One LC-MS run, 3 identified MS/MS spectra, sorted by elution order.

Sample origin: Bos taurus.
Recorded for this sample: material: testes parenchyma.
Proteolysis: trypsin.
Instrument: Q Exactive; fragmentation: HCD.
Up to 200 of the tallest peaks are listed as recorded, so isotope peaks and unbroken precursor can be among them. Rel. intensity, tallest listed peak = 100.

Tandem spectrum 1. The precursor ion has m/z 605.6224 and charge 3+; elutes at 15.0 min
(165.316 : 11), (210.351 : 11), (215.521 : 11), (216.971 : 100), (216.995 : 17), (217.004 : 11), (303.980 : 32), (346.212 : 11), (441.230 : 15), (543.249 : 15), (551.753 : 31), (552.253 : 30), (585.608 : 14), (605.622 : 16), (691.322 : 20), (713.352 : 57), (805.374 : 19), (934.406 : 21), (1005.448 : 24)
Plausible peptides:
* RKPDSEPAENTDEAQK | 90%
Elemental formula: C73H119N23O31; Precursor mass error: +0.6 ppm; Stretches of unproven order: R1-E6, T11-E13, A14-K16
Assignments:
346.212: y3
441.230: b8^2
543.249: y10-NH3^2
551.753: y10^2
552.253: y10^2 13C
605.622: precursor^3
691.322: y6
713.352: b6
805.374: y7
934.406: y8
1005.448: y9

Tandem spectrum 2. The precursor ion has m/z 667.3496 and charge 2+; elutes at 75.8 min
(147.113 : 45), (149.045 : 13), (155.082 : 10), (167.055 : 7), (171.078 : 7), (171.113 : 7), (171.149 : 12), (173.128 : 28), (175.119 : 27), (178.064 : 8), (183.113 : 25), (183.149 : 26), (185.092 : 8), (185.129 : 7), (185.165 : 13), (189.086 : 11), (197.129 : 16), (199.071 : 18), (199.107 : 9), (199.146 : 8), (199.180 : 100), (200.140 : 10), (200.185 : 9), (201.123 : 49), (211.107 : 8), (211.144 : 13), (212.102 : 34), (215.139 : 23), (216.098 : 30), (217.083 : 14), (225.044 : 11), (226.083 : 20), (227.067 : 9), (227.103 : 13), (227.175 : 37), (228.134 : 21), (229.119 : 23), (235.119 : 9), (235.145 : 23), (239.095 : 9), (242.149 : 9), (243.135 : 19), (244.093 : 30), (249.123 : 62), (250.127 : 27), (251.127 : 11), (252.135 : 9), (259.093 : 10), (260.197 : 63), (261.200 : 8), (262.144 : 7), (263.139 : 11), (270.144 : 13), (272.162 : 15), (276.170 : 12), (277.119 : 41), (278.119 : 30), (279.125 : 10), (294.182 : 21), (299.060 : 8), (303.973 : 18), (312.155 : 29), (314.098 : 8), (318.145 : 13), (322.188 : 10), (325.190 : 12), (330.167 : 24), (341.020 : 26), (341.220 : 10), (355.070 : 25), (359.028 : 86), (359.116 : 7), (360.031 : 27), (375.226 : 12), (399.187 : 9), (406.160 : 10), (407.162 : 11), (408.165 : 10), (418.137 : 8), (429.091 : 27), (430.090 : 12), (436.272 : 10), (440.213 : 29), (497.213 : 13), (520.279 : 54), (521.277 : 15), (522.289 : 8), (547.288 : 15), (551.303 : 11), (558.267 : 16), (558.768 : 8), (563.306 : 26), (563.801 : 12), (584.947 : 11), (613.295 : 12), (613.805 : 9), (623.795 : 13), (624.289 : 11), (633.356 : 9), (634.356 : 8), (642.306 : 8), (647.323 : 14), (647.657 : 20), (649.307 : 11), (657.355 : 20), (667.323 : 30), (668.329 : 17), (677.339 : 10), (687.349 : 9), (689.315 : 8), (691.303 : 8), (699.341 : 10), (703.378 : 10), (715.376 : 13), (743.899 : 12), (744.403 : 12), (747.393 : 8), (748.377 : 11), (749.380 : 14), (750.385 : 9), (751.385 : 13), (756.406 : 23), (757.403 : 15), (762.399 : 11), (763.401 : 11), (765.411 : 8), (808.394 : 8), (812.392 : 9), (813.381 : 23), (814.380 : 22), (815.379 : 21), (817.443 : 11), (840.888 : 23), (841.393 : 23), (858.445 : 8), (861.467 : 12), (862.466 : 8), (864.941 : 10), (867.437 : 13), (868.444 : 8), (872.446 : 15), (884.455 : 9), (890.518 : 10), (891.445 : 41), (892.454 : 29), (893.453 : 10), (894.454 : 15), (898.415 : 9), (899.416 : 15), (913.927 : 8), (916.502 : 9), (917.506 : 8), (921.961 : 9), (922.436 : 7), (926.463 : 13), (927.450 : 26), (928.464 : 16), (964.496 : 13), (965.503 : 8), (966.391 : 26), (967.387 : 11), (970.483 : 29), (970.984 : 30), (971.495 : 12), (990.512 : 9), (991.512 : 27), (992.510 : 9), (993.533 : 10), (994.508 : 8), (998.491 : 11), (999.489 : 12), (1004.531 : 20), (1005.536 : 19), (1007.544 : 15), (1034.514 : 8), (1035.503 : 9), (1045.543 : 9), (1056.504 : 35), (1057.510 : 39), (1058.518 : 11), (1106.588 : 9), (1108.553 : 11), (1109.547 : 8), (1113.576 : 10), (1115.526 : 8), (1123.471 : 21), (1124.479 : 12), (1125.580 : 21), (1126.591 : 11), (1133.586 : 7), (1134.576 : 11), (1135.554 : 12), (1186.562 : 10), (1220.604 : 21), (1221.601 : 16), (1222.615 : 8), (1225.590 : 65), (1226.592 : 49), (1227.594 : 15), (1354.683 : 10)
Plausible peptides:
* ISEIEELPEFK | 99%
Elemental formula: C61H96N12O21; Precursor mass error: +2.5 ppm; Stretches of unproven order: P8-E9
Assignments:
147.113: y1
173.128: a2
183.113: b2-H2O
201.123: b2
276.170: y2-H2O
294.182: y2
312.155: b3-H2O
330.167: b3
520.279: y4
633.356: y5
744.403: y6-H2O
762.399: y6
763.401: y6 13C
891.445: y7
892.454: y7 13C
893.453: y7 13C2
1004.531: y8
1005.536: y8 13C
1133.586: y9
1220.604: y10
1221.601: y10 13C
1222.615: y10 13C2

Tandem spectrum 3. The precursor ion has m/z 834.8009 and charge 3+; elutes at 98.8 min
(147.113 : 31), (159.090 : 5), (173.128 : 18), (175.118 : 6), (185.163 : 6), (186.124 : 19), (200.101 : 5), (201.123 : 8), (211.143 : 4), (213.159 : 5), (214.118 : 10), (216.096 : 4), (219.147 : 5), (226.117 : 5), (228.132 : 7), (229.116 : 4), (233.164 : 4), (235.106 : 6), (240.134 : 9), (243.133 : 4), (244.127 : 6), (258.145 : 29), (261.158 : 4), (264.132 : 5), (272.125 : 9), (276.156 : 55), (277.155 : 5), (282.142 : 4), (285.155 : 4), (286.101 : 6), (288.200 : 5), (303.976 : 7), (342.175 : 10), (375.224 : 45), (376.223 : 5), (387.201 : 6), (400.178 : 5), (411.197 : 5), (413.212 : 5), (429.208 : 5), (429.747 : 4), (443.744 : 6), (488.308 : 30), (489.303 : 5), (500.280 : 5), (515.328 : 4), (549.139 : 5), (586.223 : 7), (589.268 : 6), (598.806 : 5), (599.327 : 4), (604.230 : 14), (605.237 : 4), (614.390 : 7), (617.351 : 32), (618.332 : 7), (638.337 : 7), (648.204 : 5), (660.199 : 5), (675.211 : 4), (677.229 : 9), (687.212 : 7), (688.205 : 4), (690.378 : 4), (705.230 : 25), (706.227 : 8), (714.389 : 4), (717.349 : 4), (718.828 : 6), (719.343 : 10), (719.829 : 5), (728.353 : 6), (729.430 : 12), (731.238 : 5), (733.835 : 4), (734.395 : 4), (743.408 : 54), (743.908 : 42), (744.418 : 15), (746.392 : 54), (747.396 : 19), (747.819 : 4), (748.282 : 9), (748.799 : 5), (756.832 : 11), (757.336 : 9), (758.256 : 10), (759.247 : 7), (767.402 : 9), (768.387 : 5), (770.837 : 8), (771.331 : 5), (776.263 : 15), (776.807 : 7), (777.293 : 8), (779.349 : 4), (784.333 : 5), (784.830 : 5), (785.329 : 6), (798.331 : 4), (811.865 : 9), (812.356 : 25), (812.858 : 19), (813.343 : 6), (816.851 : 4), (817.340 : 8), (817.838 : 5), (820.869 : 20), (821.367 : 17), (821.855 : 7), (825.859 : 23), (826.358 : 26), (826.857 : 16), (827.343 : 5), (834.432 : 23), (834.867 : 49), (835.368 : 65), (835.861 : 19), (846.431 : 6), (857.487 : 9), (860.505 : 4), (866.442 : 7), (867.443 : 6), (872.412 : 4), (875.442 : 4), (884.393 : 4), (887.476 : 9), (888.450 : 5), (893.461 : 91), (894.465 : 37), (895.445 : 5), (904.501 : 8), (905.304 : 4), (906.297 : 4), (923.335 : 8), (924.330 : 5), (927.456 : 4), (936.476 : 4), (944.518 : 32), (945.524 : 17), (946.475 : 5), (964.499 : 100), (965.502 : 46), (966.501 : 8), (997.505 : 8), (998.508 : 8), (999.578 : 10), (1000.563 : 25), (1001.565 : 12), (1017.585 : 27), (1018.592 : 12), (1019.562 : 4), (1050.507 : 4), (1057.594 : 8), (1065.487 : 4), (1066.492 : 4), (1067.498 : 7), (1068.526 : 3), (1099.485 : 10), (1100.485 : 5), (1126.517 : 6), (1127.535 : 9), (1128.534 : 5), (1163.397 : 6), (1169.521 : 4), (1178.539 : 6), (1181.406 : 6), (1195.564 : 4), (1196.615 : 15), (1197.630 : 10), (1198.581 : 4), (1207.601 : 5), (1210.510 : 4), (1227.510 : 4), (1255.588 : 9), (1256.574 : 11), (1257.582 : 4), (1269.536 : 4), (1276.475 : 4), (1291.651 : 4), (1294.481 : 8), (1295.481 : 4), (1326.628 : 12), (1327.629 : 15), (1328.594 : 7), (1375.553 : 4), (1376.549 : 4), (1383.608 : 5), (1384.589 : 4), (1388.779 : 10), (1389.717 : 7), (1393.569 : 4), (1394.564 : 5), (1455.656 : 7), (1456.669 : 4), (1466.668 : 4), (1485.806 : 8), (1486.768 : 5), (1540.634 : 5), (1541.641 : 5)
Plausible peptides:
* QQLNIHGLLPPSFISQDVQVLR | 90%
Elemental formula: C113H184N32O32; Precursor mass error: +2.2 ppm; Stretches of unproven order: Q1-H6, G7-L8, P11-F13, Q19-V20
Assignments:
175.118: y1
288.200: y2
387.201: b7-H2O^2
443.744: b8-H2O^2
500.280: b9-H2O^2
515.328: y4
614.390: y5
714.389: b13-H2O^2
729.430: y6
734.395: b6
743.408: y13^2
743.908: y13^2 13C
857.487: y7
887.476: b16^2
904.501: b8
936.476: b17-NH3^2
944.518: y8
945.524: y8 13C
999.578: b9-H2O
1000.563: b9-NH3
1001.565: b9-NH3 13C
1017.585: b9
1018.592: b9 13C
1057.594: y9
1388.779: y12
1485.806: y13
Apparently also in the isolation window: NVQAEEMVEFSSGLK/2 at m/z 834.40, with y1 147.113, b2 214.118, b3 342.175, b4 413.212, y9 997.505, y11 1255.588, y12 1326.628